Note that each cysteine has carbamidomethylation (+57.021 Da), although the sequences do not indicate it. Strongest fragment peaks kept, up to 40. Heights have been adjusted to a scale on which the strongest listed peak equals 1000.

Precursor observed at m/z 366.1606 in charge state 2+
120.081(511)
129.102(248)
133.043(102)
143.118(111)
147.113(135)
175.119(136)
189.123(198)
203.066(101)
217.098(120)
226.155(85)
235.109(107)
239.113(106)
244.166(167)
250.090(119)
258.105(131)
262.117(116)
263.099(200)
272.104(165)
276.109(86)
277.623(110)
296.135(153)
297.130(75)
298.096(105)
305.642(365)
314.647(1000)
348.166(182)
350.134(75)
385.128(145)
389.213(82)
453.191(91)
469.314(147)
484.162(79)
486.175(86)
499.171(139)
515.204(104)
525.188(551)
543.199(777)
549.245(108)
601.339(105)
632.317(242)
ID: SCHTGLG (low, 60%)
Explained peaks:
120.081(511) <unknown>
129.102(248) <unknown>
133.043(102) <Imm-C(cam)>
143.118(111) <unknown>
147.113(135) <unknown>
175.119(136) <unknown>
189.123(198) <y_2>
203.066(101) <unknown>
217.098(120) <unknown>
226.155(85) <unknown>
235.109(107) <unknown>
239.113(106) <unknown>
244.166(167) <unknown>
250.090(119) <unknown>
258.105(131) <unknown>
262.117(116) <unknown>
263.099(200) <b_5-H2O^2>
272.104(165) <b_5^2>
276.109(86) <unknown>
277.623(110) <unknown>
296.135(153) <internal HTG>
297.130(75) <unknown>
298.096(105) <unknown>
305.642(365) <unknown>
314.647(1000) <unknown>
348.166(182) <unknown>
350.134(75) <unknown>
385.128(145) <b_3>
389.213(82) <unknown>
453.191(91) <unknown>
469.314(147) <unknown>
484.162(79) <unknown>
486.175(86) <b_4>
499.171(139) <unknown>
515.204(104) <a_5>
525.188(551) <b_5-H2O>
543.199(777) <b_5>
549.245(108) <unknown>
601.339(105) <unknown>
632.317(242) <unknown>

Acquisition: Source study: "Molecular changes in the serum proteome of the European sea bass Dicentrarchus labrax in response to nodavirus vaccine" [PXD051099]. Species of origin: Dicentrarchus labrax. The sample: material: blood serum. Protease used: trypsin. Source instrument: Orbitrap Exploris 480.